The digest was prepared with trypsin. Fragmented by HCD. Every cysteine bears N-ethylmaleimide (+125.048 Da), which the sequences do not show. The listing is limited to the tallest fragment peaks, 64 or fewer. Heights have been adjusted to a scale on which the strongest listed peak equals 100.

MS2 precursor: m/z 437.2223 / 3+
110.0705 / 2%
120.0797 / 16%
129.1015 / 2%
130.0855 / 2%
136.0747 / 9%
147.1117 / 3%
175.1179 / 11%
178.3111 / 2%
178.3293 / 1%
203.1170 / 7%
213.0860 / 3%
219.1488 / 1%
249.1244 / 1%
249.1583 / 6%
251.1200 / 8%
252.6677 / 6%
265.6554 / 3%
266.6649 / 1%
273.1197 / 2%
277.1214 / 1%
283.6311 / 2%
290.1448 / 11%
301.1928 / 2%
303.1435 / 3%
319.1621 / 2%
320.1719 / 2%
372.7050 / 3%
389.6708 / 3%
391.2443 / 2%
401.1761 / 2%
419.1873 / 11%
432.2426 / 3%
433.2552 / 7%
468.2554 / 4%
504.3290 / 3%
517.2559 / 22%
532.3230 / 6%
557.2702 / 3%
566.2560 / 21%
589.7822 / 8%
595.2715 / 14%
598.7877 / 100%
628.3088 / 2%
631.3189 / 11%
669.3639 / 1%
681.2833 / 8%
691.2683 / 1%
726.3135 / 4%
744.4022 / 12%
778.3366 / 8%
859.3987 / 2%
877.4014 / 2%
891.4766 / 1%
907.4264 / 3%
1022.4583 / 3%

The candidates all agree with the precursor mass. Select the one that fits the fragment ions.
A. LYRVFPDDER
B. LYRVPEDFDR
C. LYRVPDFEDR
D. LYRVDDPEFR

LYRVPDFEDR, candidate C. b and y ions matched to peaks: 11 for A, 11 for B, 17 for C and 9 for D.

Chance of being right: 99%
Assigned peaks: 120.0797 (immonium F), 136.0747 (immonium Y), 175.1179 (y1), 213.0860 (internal-PD), 249.1583 (a2), 266.6649 (b4 2+), 273.1197 (y2-NH3), 283.6311 (y4 2+), 290.1448 (y2), 320.1719 (internal-YR), 372.7050 (b6 2+), 389.6708 (y6 2+), 401.1761 (y3-H2O), 419.1873 (y3), 433.2552 (b3), 468.2554 (internal-RVPD), 504.3290 (a4), 517.2559 (y8 2+), 532.3230 (b4), 566.2560 (y4), 589.7822 (y9-H2O 2+), 598.7877 (y9 2+), 681.2833 (y5), 744.4022 (b6), 778.3366 (y6), 859.3987 (y7-H2O), 877.4014 (y7), 891.4766 (b7)